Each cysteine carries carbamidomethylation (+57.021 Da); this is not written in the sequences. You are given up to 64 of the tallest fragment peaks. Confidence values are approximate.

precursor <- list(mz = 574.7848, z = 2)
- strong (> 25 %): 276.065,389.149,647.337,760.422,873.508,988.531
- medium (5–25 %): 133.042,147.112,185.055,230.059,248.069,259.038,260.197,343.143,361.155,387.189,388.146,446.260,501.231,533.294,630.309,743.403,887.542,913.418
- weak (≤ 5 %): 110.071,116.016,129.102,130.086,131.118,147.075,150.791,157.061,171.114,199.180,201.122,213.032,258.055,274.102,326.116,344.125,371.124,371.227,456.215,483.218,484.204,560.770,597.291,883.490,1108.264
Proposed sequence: CDILNSGELK, 0.99
Modified residues: only the fixed ones
Elemental formula: C47H81N13O18S
Calculated monoisotopic mass: 1147.5543 Da
Precursor error: +0.6 ppm
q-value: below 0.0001
Protein match: Pyruvate kinase (pyk, Q99TG5)
Protein positions: 144-153
Measured neutral mass: 1147.555 Da
Peaks accounted for: 147.112 y1+; 260.197 y2+; 446.260 y4+; 533.294 y5+; 647.337 y6+; 760.422 y7+; 873.508 y8+; 988.531 y9+; 276.065 b2+; 389.149 b3+; 129.102 y1-H2O+; 130.086 y1-NH3+; 371.227 y3-H2O+; 630.309 y6-NH3+; 258.055 b2-H2O+; 133.042 a1+; 248.069 a2+; 361.155 a3+; 274.102 int(SGE); 387.189 int(SGEL); 388.146 int(NSGE)

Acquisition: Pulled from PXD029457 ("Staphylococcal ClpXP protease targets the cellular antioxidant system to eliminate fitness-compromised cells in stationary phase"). In terms of species, the sample is from Staphylococcus aureus. Digested with trypsin. The instrument in this experiment was Orbitrap Fusion Lumos.